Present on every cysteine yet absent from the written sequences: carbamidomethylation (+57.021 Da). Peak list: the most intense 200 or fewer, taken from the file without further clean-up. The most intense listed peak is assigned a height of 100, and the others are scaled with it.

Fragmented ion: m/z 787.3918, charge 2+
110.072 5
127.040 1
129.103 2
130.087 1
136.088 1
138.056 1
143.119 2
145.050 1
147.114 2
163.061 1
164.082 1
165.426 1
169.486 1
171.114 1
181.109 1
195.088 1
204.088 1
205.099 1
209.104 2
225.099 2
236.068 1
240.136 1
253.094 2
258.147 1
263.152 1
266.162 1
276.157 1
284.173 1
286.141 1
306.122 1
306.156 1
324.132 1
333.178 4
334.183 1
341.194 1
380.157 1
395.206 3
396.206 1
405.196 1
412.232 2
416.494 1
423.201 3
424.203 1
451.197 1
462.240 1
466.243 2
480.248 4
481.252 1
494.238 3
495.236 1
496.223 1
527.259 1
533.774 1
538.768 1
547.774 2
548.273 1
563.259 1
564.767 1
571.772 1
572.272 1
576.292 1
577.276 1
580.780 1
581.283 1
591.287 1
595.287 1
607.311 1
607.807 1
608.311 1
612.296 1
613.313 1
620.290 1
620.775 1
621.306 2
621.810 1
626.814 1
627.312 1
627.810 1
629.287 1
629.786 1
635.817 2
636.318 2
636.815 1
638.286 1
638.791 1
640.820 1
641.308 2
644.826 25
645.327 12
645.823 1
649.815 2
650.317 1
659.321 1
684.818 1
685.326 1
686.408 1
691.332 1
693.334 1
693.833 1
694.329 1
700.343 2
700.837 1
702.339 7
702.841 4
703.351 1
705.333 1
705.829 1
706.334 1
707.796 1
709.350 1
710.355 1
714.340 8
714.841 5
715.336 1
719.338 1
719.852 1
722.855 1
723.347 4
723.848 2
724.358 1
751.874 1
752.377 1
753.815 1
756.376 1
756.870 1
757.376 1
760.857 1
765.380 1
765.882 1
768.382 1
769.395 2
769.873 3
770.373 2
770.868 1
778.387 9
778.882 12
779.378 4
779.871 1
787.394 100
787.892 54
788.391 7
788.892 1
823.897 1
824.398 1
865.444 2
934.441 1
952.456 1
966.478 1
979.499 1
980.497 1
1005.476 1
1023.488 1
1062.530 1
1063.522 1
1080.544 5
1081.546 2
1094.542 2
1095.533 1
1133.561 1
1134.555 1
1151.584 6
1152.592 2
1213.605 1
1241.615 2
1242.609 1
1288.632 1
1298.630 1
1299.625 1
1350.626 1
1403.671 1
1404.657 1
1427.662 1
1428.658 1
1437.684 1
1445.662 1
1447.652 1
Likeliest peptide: AVDHATNRTQFGEK
Probability: 0.99
Alternative assignments: none close
Modified residues: none | Formula: C66H104N22O23 | Precursor error: +2.9 ppm | Protein match: Very long-chain specific acyl-CoA dehydrogenase, mitochondrial (ACADVL, P49748) | Position in protein: 359-372 | Protein's organism: Homo sapiens | Measured neutral mass: 1572.769 Da | Residues whose order the peaks leave open: N7-R8
Annotated peaks: 147.114 is y1; 276.157 is y2; 333.178 is y3; 480.248 is y4; 709.350 is y6; 979.499 is y8; 1080.544 is y9; 1151.584 is y10; 576.292 is y10^2; 644.826 is y11^2; 1403.671 is y12; 702.339 is y12^2; 751.874 is y13^2; 171.114 is b2; 286.141 is b3; 423.201 is b4; 494.238 is b5; 595.287 is b6; 966.478 is b9; 1094.542 is b10; 547.774 is b10^2; 1241.615 is b11; 621.306 is b11^2; 1298.630 is b12; 649.815 is b12^2; 1427.662 is b13; 714.340 is b13^2; 129.103 is y1-H2O; 130.087 is y1-NH3; 462.240 is y4-H2O; 1062.530 is y9-H2O; 1063.522 is y9-NH3; 1134.555 is y10-NH3; 635.817 is y11-H2O^2; 693.334 is y12-H2O^2; 693.833 is y12-NH3^2; 577.276 is b6-H2O; 538.768 is b10-H2O^2; 612.296 is b11-H2O^2; 641.308 is b12-NH3^2; 705.333 is b13-H2O^2; 705.829 is b13-NH3^2; 143.119 is a2; 258.147 is a3; 395.206 is a4; 466.243 is a5; 1213.605 is a11; 778.387 is prec-H2O^2; 778.882 is prec-NH3^2; 787.394 is prec^2; 181.109 is HA-CO internal; 205.099 is FG internal; 209.104 is HA internal; 225.099 is DH-CO internal; 253.094 is DH internal; 324.132 is DHA internal; 110.072 is immonium H; 334.183 is y3 isotope; 396.206 is a4 isotope; 424.203 is b4 isotope; 481.252 is y4 isotope; 548.273 is b10^2 isotope; 621.810 is b11^2 isotope; 636.318 is y11-H2O^2 isotope; 636.815 is y11-H2O^2 2nd isotope; 645.327 is y11^2 isotope; 645.823 is y11^2 2nd isotope; 650.317 is b12^2 isotope; 694.329 is y12-NH3^2 isotope; 702.841 is y12^2 isotope; 706.334 is b13-NH3^2 isotope; 710.355 is y6 isotope; 714.841 is b13^2 isotope; 715.336 is b13^2 2nd isotope; 752.377 is y13^2 isotope; 779.378 is prec-NH3^2 isotope; 787.892 is prec^2 isotope; 788.391 is prec^2 2nd isotope; 788.892 is prec^2 3rd isotope; 980.497 is y8 isotope; 1081.546 is y9 isotope; 1152.592 is y10 isotope; 1242.609 is b11 isotope; 1299.625 is b12 isotope; 1428.658 is b13 isotope

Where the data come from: The analysed material came from Homo sapiens. Sample conditions: method: Q Exactive, LC-MS/MS. Digestion was done with trypsin. Method used for fragmentation: HCD.